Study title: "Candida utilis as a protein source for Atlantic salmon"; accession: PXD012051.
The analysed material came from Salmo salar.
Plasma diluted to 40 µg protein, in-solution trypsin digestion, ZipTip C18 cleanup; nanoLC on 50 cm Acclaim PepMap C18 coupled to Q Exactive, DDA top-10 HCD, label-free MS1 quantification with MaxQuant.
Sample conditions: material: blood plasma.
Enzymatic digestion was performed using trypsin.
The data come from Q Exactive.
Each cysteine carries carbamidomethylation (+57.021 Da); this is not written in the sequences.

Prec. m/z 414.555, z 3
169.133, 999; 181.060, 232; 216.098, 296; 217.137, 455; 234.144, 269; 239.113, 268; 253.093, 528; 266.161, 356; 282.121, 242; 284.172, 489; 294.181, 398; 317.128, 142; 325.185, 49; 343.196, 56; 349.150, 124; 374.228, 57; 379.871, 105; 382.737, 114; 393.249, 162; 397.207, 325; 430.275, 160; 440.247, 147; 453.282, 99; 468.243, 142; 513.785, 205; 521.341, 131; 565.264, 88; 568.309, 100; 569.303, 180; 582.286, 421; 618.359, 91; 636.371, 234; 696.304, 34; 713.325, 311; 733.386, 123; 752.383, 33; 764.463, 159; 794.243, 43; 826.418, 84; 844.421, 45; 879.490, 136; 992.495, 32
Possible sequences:
1. SQFDKDKVFK: confident
Matched intensity: 27%
Taxon: Salmo salar
Observed mass: 1240.643 Da
Fragment ions:
* 216.098 = b2
* 294.181 = y2
* 343.196 = internal DKV
* 374.228 = y6-NH3++
* 382.737 = y6++
* 393.249 = y3
* 440.247 = y7++
* 513.785 = y8++
* 521.341 = y4
* 569.303 = y9-NH3++
* 618.359 = y5-H2O
* 636.371 = y5
* 764.463 = y6
* 879.490 = y7